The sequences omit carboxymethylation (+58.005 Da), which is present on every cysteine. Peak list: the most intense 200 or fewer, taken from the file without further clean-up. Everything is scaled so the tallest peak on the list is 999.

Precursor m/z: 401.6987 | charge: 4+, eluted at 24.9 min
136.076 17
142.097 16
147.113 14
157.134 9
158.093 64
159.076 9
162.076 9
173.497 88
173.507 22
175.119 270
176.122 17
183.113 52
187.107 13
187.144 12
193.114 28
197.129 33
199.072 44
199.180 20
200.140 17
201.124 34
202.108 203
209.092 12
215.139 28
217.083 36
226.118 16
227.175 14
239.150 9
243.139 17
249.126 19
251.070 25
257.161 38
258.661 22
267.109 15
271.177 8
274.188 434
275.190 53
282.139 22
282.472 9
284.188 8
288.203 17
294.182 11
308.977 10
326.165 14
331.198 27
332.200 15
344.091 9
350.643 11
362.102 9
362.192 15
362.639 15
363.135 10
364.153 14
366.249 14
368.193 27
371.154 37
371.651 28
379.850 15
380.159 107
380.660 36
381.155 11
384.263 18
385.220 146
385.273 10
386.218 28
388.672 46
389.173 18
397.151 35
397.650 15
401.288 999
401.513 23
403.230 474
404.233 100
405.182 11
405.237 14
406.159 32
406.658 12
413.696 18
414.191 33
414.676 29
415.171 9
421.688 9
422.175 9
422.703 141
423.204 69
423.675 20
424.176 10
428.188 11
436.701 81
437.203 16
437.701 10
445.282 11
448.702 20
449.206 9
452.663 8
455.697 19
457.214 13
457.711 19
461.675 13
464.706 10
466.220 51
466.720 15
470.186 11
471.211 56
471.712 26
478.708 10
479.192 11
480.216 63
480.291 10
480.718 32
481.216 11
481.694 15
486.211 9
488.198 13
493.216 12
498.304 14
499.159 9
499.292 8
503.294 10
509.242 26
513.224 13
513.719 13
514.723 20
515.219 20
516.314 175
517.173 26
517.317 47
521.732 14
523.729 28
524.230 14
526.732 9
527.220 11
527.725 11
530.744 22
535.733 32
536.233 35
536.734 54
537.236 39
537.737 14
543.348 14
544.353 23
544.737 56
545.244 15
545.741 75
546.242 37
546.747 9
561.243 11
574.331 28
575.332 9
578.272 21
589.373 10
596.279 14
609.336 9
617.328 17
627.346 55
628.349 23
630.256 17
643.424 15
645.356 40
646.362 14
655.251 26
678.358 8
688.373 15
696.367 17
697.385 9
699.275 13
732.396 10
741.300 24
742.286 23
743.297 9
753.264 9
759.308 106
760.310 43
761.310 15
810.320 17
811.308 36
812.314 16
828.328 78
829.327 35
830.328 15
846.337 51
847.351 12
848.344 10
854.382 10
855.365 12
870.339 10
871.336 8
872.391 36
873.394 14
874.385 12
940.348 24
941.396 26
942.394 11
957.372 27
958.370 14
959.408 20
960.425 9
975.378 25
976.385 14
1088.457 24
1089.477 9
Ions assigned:
  175.12 y1
  274.19 y2
  516.31 y4
  258.66 y4^2
  645.36 y5
  509.24 b4
  596.28 b5
  759.31 b6
  380.16 b6^2
  872.39 b7
  436.70 b7^2
  480.22 b8^2
  544.74 b9^2
  158.09 y1-17
  257.16 y2-17
  385.22 y3-18
  193.11 y3-18^2
  498.30 y4-18
  499.29 y4-17
  627.35 y5-18
  226.12 b2-17
  362.19 b3-18
  578.27 b5-18
  741.30 b6-18
  742.29 b6-17
  371.15 b6-18^2
  854.38 b7-18
  855.37 b7-17
  428.19 b7-17^2
  471.21 b8-18^2
  535.73 b9-18^2
  183.11 int(IS-18)
  199.07 int(ES-18)
  201.12 int(IS)
  217.08 int(ES)
  251.07 int(SM[Dioxidation])
  267.11 int(HE)
  364.15 int(SM[Dioxidation]I)
  517.17 int(HESM[Dioxidation])
  176.12 y1 iso1
  275.19 y2 iso1
  380.66 b6^2 iso1
  437.20 b7^2 iso1
  437.70 b7^2 iso2
  471.71 b8-18^2 iso1
  480.72 b8^2 iso1
  481.22 b8^2 iso2
  517.32 y4 iso1
  536.23 b9-18^2 iso1
  545.24 b9^2 iso1
  628.35 y5-18 iso1
  646.36 y5 iso1
  760.31 b6 iso1
  761.31 b6 iso2
  873.39 b7 iso1
Suggested sequence: NKHESM[Dioxidation]ISELEVR
Estimated probability: 90%
Molecular formula: C65H110N20O25S; Error: -0.9 ppm; Matched intensity: 37%; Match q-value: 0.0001; Neutral mass: 1602.766 Da; Residues the ladder does not order: N1-E4, L10-E11

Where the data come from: Sample: Sus scrofa. Sample conditions: material: small intestinal submucosa; treatment: decellularized (commercial). The protease here was trypsin. Instrument for these spectra: Orbitrap Fusion.